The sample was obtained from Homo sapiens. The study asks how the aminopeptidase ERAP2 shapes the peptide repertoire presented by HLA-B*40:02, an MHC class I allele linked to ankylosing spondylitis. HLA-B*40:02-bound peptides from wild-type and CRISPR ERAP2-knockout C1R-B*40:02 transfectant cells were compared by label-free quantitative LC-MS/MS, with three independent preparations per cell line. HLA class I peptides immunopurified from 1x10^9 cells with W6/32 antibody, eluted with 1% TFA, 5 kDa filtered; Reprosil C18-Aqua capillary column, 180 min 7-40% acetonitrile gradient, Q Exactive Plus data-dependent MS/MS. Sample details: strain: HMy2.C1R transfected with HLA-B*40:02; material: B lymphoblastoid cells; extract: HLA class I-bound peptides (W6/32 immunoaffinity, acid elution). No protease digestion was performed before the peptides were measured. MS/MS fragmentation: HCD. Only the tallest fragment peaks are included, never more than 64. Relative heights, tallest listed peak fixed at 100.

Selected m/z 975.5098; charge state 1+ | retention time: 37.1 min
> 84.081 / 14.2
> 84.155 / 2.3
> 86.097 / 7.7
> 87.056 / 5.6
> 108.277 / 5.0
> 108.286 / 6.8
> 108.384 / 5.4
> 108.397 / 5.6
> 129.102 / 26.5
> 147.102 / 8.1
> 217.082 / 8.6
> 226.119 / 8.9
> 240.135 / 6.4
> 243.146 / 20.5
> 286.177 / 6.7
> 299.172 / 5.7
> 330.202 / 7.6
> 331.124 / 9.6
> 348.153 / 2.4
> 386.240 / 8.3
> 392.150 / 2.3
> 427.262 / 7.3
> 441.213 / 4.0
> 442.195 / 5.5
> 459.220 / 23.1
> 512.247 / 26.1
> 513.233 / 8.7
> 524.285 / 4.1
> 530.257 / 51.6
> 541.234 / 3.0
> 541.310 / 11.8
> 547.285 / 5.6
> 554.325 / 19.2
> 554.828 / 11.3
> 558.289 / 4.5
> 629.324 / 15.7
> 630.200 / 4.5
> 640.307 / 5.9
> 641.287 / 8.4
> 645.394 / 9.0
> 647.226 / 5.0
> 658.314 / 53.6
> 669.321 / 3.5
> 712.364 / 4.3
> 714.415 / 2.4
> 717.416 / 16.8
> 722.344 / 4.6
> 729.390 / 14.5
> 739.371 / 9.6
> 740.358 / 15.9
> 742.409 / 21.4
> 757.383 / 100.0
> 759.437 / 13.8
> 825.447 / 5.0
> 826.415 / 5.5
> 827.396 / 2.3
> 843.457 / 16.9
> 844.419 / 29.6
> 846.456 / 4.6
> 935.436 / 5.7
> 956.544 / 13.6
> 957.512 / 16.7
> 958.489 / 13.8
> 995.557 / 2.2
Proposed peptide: SENKAQVSL
Match confidence: firm
PTMs: none
Formula: C40H70N12O16
Monoisotopic mass: 974.5033 Da
Bonds covered: 7 of 8
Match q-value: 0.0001
Protein: Utrophin (UTRN, P46939)
Position in protein: 926-934
Organism: Homo sapiens
Measured neutral mass: 974.503 Da
Stretches of unproven order: S1-E2
Assignments: 84.081 -> imm. K-NH3, 86.097 -> imm. L/I, 87.056 -> imm. N, 217.082 -> b2, 243.146 -> internal NK, 299.172 -> internal AQV, 331.124 -> b3, 441.213 -> b4-H2O, 442.195 -> b4-NH3, 459.220 -> b4, 512.247 -> b5-H2O, 513.233 -> b5-NH3, 530.257 -> b5, 640.307 -> b6-H2O, 641.287 -> b6-NH3, 645.394 -> y6, 658.314 -> b6, 729.390 -> a7, 739.371 -> b7-H2O, 740.358 -> b7-NH3, 742.409 -> y7-NH3, 757.383 -> b7, 759.437 -> y7, 827.396 -> b8-NH3, 844.419 -> b8, 958.489 -> p-NH3